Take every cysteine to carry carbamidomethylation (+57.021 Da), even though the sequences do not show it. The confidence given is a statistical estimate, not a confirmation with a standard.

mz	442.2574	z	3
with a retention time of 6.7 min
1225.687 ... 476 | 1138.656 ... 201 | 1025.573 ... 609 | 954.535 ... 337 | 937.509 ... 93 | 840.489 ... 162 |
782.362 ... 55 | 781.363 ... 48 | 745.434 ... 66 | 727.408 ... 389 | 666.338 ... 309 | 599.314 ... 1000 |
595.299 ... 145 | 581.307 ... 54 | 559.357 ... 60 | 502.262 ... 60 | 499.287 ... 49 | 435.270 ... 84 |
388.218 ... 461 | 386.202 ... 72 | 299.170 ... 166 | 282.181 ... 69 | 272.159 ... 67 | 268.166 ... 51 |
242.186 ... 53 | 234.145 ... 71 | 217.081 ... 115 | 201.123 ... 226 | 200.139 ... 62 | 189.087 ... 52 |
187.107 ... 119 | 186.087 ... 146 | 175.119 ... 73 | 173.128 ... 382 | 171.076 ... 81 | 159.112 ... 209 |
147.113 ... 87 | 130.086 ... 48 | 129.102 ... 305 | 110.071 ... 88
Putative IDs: {"VSLANLKPNPGSK": "99%"}
Mods: none; Theoretical neutral mass: 1323.7510 Da; Error: -0.5 ppm; Explained intensity: 81%; Backbone bonds with an ion: 11 of 12; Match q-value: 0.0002; Measured neutral mass: 1323.750 Da
Annotation: 129.102 (y_1-18) | 130.086 (y_1-17) | 147.113 (y_1) | 159.112 (a_2) | 173.128 (int(SL-28)) | 186.087 (int(AN)) | 187.107 (b_2) | 201.123 (int(SL)) | 234.145 (y_2) | 242.186 (int(LK)) | 272.159 (int(SLA)) | 282.181 (b_3-18) | 299.170 (int(LAN)) | 386.202 (int(SLAN)) | 388.218 (y_4) | 502.262 (y_5) | 581.307 (y_6-18) | 599.314 (y_6) | 727.408 (y_7) | 840.489 (y_8) | 937.509 (y_9-17) | 954.535 (y_9) | 1025.573 (y_10) | 1138.656 (y_11) | 1225.687 (y_12)

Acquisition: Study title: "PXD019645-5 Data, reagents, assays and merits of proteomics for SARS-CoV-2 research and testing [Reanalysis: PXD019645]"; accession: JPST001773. Proteins were digested with trypsin. Acquisition instrument: Orbitrap Fusion Lumos.